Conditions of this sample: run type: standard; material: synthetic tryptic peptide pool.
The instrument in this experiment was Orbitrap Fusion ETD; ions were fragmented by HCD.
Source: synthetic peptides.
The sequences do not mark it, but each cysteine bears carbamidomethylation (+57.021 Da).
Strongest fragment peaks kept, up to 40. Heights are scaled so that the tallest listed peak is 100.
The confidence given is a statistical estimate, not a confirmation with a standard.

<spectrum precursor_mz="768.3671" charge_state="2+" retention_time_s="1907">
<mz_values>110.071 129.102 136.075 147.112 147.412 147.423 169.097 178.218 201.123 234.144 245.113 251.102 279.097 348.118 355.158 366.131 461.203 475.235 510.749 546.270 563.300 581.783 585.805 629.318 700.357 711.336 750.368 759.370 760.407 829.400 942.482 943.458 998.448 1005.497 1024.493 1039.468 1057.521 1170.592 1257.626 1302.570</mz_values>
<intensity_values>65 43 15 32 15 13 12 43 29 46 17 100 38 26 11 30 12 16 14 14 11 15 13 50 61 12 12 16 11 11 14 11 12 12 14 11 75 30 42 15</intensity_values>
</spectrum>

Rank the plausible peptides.
DYSLDEIHTEVSK
Conf.: near certain, 99%

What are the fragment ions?
147.11: y1, 234.14: y2, 563.30: y5, 700.36: y6, 942.48: y8, 1057.52: y9, 1170.59: y10, 585.81: y10^2, 1257.63: y11, 629.32: y11^2, 279.10: b2, 366.13: b3, 1302.57: b11, 129.10: y1-H2O, 546.27: y5-NH3, 348.12: b3-H2O, 461.20: b4-H2O, 251.10: a2, 201.12: int. SL, 110.07: imm(H), 136.08: imm(Y)